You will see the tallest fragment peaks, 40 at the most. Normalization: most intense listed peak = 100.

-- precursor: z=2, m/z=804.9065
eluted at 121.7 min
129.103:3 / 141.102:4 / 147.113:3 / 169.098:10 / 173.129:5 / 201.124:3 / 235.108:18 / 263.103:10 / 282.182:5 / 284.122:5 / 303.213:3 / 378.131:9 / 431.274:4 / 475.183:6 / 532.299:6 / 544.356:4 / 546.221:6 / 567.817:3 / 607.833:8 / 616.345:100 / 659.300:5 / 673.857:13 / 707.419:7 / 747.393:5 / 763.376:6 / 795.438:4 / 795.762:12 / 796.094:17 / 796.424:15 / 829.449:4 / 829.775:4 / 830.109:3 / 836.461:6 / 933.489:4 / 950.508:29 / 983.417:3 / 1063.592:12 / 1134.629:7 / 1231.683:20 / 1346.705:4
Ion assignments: y1 +K 147.113 | y2 +R 303.213 | y3 +Q 431.274 | y4 +L 544.356 | y5 +Y 707.419 | y6 +E 836.461 | y7 +N 950.508 | y8 +I 1063.592 | y8++ 532.299 | y9 +A 1134.629 | y9++ 567.817 | y10 +P 1231.683 | y10++ 616.345 | y11 +D 1346.705 | y11++ 673.857 | y12++ +F 747.393 | b2 +DF 263.103 | b3 +D 378.131 | b4 +P 475.183 | b5 +A 546.221 | b6 +I 659.300 | y1-H2O 129.103 | y7-NH3 933.489 | y10-NH3++ 607.833 | a2 235.108 | int PA-CO 141.102 | int PA 169.098 | int PAI 282.182
Putative peptide: DFDPAINEYLQRK
Confidence: 0.99
Close rivals: n/a
Monoisotopic mass: 1607.7944 Da
Error: +2.5 ppm
Intensity explained: 80%
Bonds covered: 12 of 12
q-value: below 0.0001
Observed mass: 1607.798 Da

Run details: The material is from Mus musculus. Sample details: material: primary hepatocytes; genotype: liver-specific Cluh knockout. enzyme=trypsin. MS instrument: Q Exactive | fragmentation: HCD.